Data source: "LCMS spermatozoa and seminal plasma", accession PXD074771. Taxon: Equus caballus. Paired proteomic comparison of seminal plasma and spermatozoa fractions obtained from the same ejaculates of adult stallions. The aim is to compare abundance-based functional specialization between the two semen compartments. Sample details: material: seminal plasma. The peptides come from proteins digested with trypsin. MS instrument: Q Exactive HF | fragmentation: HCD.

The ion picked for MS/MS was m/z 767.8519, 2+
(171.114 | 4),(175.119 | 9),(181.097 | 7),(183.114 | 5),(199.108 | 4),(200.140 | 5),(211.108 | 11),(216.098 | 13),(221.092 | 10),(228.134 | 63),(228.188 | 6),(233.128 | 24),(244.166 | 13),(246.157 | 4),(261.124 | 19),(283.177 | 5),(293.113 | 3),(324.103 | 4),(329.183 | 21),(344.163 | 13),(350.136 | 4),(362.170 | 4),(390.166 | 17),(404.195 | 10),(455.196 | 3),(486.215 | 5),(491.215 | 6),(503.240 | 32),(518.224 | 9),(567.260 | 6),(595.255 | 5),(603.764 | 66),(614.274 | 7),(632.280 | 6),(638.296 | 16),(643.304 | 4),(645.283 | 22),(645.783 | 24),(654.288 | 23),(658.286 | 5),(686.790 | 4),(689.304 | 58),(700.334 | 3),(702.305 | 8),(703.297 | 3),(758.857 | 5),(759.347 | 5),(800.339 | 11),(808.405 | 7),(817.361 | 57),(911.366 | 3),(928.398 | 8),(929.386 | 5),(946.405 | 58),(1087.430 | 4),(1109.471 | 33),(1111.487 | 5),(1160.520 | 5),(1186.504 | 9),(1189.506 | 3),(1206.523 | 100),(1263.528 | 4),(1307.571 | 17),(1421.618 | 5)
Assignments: [(1206.52, "y(10)"), (603.76, "y(10)++"), (228.13, "b(2)"), (946.41, "y(8)"), (689.30, "y(6)"), (817.36, "y(7)"), (1109.47, "y(9)"), (503.24, "y(4)"), (233.13, "internal PY-CO"), (645.78, "y(11)-H2O++ isotope"), (654.29, "y(11)++"), (645.28, "y(11)-H2O++"), (329.18, "b(3)"), (261.12, "internal PY"), (1307.57, "y(11)"), (390.17, "internal PYE"), (216.10, "internal NT"), (344.16, "internal TPY-H2O"), (211.11, "b(2)-NH3"), (800.34, "y(7)-NH3"), (175.12, "y(1)"), (518.22, "internal PYEQ"), (928.40, "y(8)-H2O"), (702.31, "y(12)-H2O++"), (614.27, "y(5)-H2O"), (181.10, "internal TP-H2O"), (491.22, "internal TPYE"), (632.28, "y(5)"), (200.14, "a(2)"), (595.26, "y(10)-NH3++"), (1421.62, "y(12)"), (929.39, "y(8)-NH3"), (486.22, "y(4)-NH3"), (199.11, "internal TP"), (171.11, "internal TP-CO"), (362.17, "internal TPY"), (246.16, "y(2)"), (700.33, "b(6)-H2O"), (1189.51, "y(10)-NH3"), (293.11, "internal YE")]
Proposed sequence: INTPYEQGT(+27.99)PC(+57.02)AR
Probability: 0.90
Mods: formylation on T9 and carbamidomethylation on C11; Mass error: +0.7 ppm; Intensity explained: 85%; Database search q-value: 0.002; Order not shown by the fragments: P10-C11